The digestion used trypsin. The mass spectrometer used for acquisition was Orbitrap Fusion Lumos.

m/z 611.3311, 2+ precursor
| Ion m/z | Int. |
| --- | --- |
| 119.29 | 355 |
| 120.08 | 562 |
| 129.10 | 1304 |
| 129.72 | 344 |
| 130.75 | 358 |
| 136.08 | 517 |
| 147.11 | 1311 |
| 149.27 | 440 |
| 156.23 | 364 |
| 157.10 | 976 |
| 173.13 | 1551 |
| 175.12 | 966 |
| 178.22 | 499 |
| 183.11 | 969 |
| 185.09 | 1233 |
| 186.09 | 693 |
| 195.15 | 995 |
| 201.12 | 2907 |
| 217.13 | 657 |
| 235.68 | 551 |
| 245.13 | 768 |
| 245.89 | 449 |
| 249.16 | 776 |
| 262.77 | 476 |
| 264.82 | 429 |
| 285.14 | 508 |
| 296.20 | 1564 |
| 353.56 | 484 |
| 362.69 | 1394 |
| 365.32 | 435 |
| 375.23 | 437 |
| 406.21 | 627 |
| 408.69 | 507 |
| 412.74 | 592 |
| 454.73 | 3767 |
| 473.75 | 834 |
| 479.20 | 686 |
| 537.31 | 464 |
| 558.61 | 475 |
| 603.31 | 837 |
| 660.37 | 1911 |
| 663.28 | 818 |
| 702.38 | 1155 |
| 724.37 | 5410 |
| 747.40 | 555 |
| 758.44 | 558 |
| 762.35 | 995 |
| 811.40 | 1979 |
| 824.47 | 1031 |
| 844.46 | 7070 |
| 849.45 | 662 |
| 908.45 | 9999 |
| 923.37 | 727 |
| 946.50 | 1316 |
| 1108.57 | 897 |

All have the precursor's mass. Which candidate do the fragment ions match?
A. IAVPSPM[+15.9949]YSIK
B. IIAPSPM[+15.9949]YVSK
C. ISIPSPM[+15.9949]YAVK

Candidate C: ISIPSPM[+15.9949]YAVK.

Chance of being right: 0.99
Annotation:
| m/z | ion |
|---|---|
| 908.45 | y8 |
| 844.46 | y8-CH4SO |
| 724.37 | y6 |
| 454.73 | y8 2+ |
| 201.12 | b2 |
| 811.40 | y7 |
| 660.37 | y6-CH4SO |
| 296.20 | b3-H2O |
| 173.13 | a2 |
| 362.69 | y6 2+ |
| 147.11 | y1 |
| 129.10 | y1-H2O |
| 185.09 | internal PS |
| 157.10 | internal PS-CO |
| 183.11 | b2-H2O |
| 1108.57 | y10 |
| 663.28 | internal PSPM[+15.9949]YA |
| 479.20 | internal PM[+15.9949]YA |
| 406.21 | y7 2+ |
| 747.40 | y7-CH4SO |
| 136.08 | imm. Y |